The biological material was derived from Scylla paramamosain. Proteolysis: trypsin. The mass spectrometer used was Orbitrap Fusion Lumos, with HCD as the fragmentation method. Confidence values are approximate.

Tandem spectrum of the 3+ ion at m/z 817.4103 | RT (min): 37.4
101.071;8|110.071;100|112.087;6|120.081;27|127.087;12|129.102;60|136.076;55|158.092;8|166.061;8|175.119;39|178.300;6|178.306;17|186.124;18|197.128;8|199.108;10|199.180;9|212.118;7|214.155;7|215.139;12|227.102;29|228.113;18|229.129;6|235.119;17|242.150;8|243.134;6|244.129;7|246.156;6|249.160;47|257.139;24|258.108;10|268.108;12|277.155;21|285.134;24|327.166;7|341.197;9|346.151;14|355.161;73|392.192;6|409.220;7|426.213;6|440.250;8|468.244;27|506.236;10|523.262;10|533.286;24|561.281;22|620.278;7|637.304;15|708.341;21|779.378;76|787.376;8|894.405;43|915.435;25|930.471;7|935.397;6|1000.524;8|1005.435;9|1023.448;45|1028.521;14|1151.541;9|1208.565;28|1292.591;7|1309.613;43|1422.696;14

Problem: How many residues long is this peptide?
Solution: Residues: 21.

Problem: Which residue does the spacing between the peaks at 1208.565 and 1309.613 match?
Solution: A difference of 101.048 is observed; it matches threonine (T), residue mass 101.048.

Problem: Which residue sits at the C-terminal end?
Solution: R = arginine.

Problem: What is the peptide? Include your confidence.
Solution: YLFHPEQLITGKEDAANNYAR (99%)

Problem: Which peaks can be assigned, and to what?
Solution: {"imm. Q": 101.071, "imm. H": 110.071, "imm. R-NH3": 112.087, "imm. F": 120.081, "imm. Y": 136.076, "y1-NH3": 158.092, "y1": 175.119, "int(GK)": 186.124, "int(IT-H2O)": 197.128, "int(PE-CO)": 199.108, "int(QL-CO)": 214.155, "int(IT)": 215.139, "int(PE)": 227.102, "y2-NH3": 229.129, "int(HP)": 235.119, "int(QL)": 242.150, "y2": 246.156, "a2": 249.160, "int(FH-CO)": 257.139, "int(EQ)": 258.108, "b2": 277.155, "int(FH)": 285.134, "int(PEQ)": 355.161, "y3-NH3": 392.192, "y3": 409.220, "int(PEQL)": 468.244, "y4-NH3": 506.236, "y4": 523.262, "a4": 533.286, "b4": 561.281, "y5-NH3": 620.278, "y5": 637.304, "y6": 708.341, "y7": 779.378, "b6": 787.376, "y8": 894.405, "b7": 915.435, "a8": 1000.524, "y9-H2O": 1005.435, "y9": 1023.448, "b8": 1028.521, "y10": 1151.541, "y11": 1208.565, "y12-NH3": 1292.591, "y12": 1309.613, "y13": 1422.696}

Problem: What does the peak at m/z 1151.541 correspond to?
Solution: Ion: y10. m/z: 1151.541. Corresponds to the last 10 residues (KEDAANNYAR), charge 1+.